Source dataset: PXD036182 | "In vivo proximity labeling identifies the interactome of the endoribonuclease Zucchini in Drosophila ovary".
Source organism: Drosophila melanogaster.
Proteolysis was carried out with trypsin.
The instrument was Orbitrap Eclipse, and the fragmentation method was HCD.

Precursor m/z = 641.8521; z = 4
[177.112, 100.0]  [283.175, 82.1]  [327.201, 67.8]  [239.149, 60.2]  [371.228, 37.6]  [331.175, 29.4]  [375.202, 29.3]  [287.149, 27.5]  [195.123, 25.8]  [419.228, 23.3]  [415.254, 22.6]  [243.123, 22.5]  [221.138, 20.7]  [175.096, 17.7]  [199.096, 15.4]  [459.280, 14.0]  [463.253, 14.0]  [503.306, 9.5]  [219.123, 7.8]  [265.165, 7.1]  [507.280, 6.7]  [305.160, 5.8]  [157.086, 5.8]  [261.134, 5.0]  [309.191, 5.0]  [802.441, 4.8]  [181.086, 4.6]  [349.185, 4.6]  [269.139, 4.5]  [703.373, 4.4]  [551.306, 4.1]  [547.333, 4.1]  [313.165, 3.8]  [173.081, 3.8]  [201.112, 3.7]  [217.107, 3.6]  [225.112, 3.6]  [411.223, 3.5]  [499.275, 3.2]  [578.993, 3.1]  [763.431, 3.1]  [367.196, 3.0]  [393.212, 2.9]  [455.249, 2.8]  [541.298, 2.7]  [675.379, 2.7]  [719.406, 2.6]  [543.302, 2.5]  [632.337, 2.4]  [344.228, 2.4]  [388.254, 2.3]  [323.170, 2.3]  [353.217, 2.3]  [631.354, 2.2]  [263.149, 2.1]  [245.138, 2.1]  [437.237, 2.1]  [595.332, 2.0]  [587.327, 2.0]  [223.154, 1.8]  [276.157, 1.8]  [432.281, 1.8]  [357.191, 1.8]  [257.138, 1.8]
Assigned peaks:
mz,ion
257.138,y5-H2O^2
393.212,y8-NH3^2
631.354,b5
632.337,y6
703.373,y7
802.441,y8
Match: DFVLREFRSGKSNILVATDVAAR (0.60)